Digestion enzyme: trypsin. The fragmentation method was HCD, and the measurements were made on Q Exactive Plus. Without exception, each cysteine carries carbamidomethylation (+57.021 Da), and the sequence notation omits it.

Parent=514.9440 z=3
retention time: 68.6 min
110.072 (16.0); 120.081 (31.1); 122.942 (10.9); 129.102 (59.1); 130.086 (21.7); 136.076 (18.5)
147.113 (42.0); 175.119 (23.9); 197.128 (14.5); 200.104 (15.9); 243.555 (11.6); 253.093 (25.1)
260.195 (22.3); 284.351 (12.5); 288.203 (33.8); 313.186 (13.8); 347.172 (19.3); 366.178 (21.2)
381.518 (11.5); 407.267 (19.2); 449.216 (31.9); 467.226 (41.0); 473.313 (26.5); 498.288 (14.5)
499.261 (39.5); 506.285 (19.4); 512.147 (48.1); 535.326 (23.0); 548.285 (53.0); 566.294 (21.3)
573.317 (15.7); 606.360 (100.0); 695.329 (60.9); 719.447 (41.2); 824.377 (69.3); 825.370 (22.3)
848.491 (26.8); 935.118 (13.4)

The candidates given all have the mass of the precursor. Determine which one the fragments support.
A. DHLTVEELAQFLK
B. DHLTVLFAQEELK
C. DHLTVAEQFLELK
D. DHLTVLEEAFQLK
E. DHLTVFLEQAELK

Choose A, DHLTVEELAQFLK. The b and y ion matches total 13 for A, 6 for B, 6 for C, 8 for D and 6 for E.

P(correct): 99%
Assigned peaks:
mz,ion
147.11,y1
260.20,y2
407.27,y3
535.33,y4
606.36,y5
719.45,y6
848.49,y7
253.09,b2
366.18,b3
467.23,b4
566.29,b5
695.33,b6
824.38,b7
129.10,y1-H2O
130.09,y1-NH3
449.22,b4-H2O
548.29,b5-H2O
200.10,internal-AQ
313.19,internal-LAQ
347.17,internal-AQF
110.07,Imm-H
120.08,Imm-F